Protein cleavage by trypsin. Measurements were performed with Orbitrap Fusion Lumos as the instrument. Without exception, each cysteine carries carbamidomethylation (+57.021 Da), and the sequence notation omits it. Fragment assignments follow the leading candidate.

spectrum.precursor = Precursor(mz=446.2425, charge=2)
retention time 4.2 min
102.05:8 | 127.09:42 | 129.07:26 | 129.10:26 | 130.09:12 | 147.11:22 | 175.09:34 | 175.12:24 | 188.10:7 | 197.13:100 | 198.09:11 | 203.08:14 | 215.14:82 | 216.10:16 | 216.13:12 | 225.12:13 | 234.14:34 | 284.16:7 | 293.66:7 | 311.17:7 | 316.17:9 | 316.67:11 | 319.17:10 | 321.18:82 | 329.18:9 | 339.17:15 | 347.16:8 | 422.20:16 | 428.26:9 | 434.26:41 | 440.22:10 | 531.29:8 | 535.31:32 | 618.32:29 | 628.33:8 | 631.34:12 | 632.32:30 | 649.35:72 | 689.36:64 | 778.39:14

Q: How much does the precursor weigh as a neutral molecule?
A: 890.470 Da, found by subtracting 1.00728 from the m/z and multiplying the difference by 2.

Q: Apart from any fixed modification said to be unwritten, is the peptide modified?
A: None to report.

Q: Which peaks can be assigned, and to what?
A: y(1) +K 147.11, y(2) +S 234.14, y(3) +S 321.18, y(4) +L 434.26, y(5) +T 535.31, y(6) +N 649.35, y(1)-18 129.10, y(1)-17 130.09, y(2)-18 216.13, y(6)-18 631.34, y(6)-17 632.32, y(6)-18^2 316.17, y(6)-17^2 316.67, b(2)-18 225.12, b(3)-18 339.17, b(4)-18 440.22, a(1) 102.05, a(2) 215.14, a(3) 329.18, NT-28 internal 188.10, NT-18 internal 198.09, NT internal 216.10

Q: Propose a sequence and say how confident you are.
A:
* EINTLSSK	very high, 99%

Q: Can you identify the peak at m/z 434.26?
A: m/z 434.26 is identified as y(4), representing the last 4 residues (LSSK), charge 1+.

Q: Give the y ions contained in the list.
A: y1, y2, y3, y4, y5 and y6.

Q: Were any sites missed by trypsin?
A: No missed sites.

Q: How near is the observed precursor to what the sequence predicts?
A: The calculated m/z is 446.2427, so the error is -0.5 ppm.